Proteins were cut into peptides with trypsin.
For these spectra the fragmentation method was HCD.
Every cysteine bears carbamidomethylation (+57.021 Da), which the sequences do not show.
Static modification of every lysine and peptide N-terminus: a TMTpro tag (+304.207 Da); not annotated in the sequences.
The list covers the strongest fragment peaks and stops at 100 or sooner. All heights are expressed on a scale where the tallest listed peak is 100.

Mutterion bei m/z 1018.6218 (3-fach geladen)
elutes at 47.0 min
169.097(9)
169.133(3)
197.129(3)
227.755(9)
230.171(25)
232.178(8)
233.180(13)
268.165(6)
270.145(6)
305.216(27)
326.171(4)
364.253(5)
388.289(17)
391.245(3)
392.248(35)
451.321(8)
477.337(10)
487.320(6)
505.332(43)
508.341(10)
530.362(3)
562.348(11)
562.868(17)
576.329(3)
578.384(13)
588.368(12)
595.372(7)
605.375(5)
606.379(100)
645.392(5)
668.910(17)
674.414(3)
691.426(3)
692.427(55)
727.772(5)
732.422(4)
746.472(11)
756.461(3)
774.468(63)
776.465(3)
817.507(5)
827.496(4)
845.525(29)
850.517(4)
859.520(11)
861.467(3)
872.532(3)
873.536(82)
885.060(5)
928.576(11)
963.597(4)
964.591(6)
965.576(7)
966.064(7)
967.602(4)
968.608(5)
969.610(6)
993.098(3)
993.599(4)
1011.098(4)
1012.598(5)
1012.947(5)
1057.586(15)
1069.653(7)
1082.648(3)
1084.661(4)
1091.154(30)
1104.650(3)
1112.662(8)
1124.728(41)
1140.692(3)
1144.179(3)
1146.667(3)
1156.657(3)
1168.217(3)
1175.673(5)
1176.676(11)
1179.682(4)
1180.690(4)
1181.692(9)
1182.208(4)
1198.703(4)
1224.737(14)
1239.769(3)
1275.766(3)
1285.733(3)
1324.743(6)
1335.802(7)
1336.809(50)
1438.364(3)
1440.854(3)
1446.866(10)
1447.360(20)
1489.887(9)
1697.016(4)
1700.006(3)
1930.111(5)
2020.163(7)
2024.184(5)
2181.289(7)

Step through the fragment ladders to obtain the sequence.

Neutral mass 3052.844 Da (precursor m/z 1018.6218, 3+).

y ladder as read from the C-terminus, with water plus a proton (19.018) as the base:
y1 451.321: +432.303 = K(+304.21)
y2 508.341: +57.020 = G
y3 595.372: +87.031 = S
y4 692.427: +97.055 = P
y5 1124.728: +432.301 = K(+304.21)
y7 1336.809: +212.081 = a gap that fits D + P (order open)
Between the last y ion and the whole peptide (MH+): 1717.04 = a gap, left open

b series (read from the N-terminus; start 1.007, a proton):
b1 392.248: +391.241 = S with the terminal +304.21
b2 505.332: +113.084 = L/I
b3 606.379: +101.047 = T
b5 774.468: +168.089 = a gap that fits A + P (order open)
b6 873.536: +99.068 = V
b8 1069.653: +196.117 = a gap that fits P + V (order open)
b9 1198.703: +129.050 = E
b10 1285.733: +87.030 = S
b? 1930.111: +644.378 = a gap, left open

Across the two ladders, b 1285.733 to the complement of y 1336.809: 432.32 = K(+304.21)

From these steps alone: SLT{168.089}V{196.117}ESK{212.081}KPSGK. Read L as L or I.

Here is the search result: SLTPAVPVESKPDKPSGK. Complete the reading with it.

Gap 168.089 -> PA (168.090)
Gap 196.117 -> PV (196.121)
Gap 212.081 -> PD (212.080)
Peptide mass: 3052.828 Da (calculated).

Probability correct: 0.99
Fragment matches: 169.10: internal-PA | 169.13: internal-VP-CO | 197.13: internal-VP | 268.17: internal-PAV | 270.15: internal-TPA | 305.22: whole tag | 326.17: internal-PVE | 364.25: a1 | 392.25: b1 | 451.32: y1 | 477.34: a2 | 487.32: b2-H2O | 505.33: b2 | 508.34: y2 | 530.36: internal-KP | 562.87: y5^2 | 578.38: a3 | 588.37: b3-H2O | 595.37: y3 | 606.38: b3 | 645.39: internal-KPD | 668.91: y7^2 | 674.41: y4-H2O | 692.43: y4 | 732.42: internal-SKPD | 746.47: a5 | 756.46: b5-H2O | 774.47: b5 | 850.52: b11-H2O^2 | 859.52: b11^2 | 873.54: b6 | 885.06: y8^2 | 928.58: y9^2 | 993.10: y10^2 | 993.60: y10^2 iso1 | 1012.95: precursor-NH3^3 | 1069.65: b8 | 1082.65: y12-NH3^2 | 1091.15: y12^2 | 1124.73: y5 | 1140.69: y13^2 | 1180.69: b9-H2O | 1198.70: b9 | 1224.74: y15^2 | 1285.73: b10 | 1336.81: y7 | 1930.11: b13